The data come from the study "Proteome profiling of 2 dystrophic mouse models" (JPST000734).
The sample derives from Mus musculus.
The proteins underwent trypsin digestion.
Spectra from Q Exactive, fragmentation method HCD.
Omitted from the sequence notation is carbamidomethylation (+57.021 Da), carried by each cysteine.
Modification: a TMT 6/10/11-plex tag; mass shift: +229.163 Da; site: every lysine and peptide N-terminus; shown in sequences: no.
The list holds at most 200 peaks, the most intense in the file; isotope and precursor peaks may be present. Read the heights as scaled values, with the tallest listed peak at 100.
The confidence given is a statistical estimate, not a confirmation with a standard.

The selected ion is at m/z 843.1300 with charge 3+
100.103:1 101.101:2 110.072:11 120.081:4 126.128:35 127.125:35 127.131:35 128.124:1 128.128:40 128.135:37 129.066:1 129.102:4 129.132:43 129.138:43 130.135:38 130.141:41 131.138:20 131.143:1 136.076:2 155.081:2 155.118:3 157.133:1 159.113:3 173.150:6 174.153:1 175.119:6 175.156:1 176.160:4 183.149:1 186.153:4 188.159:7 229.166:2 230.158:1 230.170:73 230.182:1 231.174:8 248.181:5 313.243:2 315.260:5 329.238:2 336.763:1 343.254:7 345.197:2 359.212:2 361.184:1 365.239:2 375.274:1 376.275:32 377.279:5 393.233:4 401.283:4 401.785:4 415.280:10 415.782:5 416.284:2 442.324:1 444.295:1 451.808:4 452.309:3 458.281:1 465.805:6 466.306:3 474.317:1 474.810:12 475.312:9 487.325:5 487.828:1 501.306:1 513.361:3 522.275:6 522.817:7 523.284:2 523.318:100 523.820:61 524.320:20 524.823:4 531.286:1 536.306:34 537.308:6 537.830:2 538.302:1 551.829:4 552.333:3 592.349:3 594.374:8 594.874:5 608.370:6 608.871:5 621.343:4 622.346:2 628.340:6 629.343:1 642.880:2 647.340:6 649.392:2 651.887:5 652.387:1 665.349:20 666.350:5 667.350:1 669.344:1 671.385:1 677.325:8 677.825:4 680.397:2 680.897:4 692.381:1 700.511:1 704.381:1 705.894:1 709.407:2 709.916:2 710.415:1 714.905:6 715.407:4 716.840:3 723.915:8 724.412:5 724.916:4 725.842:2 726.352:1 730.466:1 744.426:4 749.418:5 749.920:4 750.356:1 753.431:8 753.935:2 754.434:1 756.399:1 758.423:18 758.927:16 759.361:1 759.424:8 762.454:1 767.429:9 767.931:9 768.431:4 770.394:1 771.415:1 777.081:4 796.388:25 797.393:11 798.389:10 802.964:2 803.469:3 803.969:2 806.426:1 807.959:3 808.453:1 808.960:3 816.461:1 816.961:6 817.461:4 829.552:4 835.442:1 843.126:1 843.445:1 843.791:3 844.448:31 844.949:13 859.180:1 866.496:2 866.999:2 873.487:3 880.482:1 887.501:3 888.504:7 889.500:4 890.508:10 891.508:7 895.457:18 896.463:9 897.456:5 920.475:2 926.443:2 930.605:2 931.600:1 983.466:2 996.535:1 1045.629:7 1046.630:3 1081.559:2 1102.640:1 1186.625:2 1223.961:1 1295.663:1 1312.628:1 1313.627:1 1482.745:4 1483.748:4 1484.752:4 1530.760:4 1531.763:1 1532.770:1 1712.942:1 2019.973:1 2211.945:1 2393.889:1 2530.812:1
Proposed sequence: LKETN[+0.9840]GLSGSSVVMECK
Estimated confidence: firm
Alternatives: none in contention
Modified residues: deamidation on N5; Formula: C99[13C]12H190N23[15N]3O35S2; Mass error: +1.6 ppm; Explained intensity: 72%; Neutral mass: 2526.368 Da
Annotated peaks:
126.128 → tag reporter
127.125 → tag reporter
127.131 → tag reporter
128.124 → tag reporter
128.128 → tag reporter
128.135 → tag reporter
129.132 → tag reporter
129.138 → tag reporter
130.135 → tag reporter
130.141 → tag reporter
131.138 → tag reporter
131.143 → tag reporter
230.170 → intact tag
231.174 → intact tag iso1
315.260 → a1
343.254 → b1
376.275 → y1
377.279 → y1 iso1
415.280 → b3^2
415.782 → b3^2 iso1
416.284 → b3^2 iso2
465.805 → b4^2
466.306 → b4^2 iso1
523.318 → b5^2
523.820 → b5^2 iso1
524.320 → b5^2 iso2
524.823 → b5^2 iso3
536.306 → y2
537.308 → y2 iso1
551.829 → b6^2
552.333 → b6^2 iso1
608.370 → b7^2
608.871 → b7^2 iso1
642.880 → b8-H2O^2
647.340 → y3-H2O
651.887 → b8^2
652.387 → b8^2 iso1
665.349 → y3
666.350 → y3 iso1
667.350 → y3 iso2
680.397 → b9^2
700.511 → b2
714.905 → b10-H2O^2
715.407 → b10-H2O^2 iso1
723.915 → b10^2
724.412 → b10^2 iso1
724.916 → b10^2 iso2
758.423 → b11-H2O^2
758.927 → b11-H2O^2 iso1
759.424 → b11-H2O^2 iso2
767.429 → b11^2
767.931 → b11^2 iso1
768.431 → b11^2 iso2
796.388 → y4
797.393 → y4 iso1
807.959 → b12-H2O^2
808.453 → b12-H2O^2 iso1
816.961 → b12^2
817.461 → b12^2 iso1
829.552 → b3
843.126 → precursor^3
866.496 → b13^2
866.999 → b13^2 iso1
895.457 → y5
896.463 → y5 iso1
930.605 → b4
931.600 → b4 iso1
996.535 → b15^2
1045.629 → b5
1046.630 → b5 iso1
1081.559 → y7
1102.640 → b6
1482.745 → y12
1483.748 → y12 iso1
1484.752 → y12 iso2